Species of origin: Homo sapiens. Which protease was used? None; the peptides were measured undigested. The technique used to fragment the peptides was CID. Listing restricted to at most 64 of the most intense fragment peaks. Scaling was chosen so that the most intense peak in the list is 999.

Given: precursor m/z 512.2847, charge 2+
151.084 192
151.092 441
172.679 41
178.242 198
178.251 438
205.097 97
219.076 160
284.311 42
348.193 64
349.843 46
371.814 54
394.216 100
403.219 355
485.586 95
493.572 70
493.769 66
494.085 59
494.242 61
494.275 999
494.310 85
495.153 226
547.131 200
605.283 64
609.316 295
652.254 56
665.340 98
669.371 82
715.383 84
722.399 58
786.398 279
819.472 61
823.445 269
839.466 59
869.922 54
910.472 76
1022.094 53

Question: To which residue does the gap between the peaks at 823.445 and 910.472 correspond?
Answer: The match is serine (S): gap 87.027, residue mass 87.032.

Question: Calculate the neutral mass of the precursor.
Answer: 1022.555 Da, found by subtracting 1.00728 from the m/z and multiplying the difference by 2.

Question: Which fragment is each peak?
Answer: 205.097 [y1] | 403.219 [y7-H2O(2+)] | 609.316 [y5] | 722.399 [y6] | 819.472 [b8] | 823.445 [y7] | 910.472 [y8]

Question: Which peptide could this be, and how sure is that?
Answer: ISTLPHGLW
Reliability: 0.99

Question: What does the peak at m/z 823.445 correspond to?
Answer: Ion: y7. m/z: 823.445. Corresponds to the last 7 residues (TLPHGLW), charge 1+.

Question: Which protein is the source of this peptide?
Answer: MHC class II transactivator (CIITA, P33076), residues 233 to 241.

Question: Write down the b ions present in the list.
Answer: b8.

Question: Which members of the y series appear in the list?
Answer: y1, y5, y6, y7 and y8.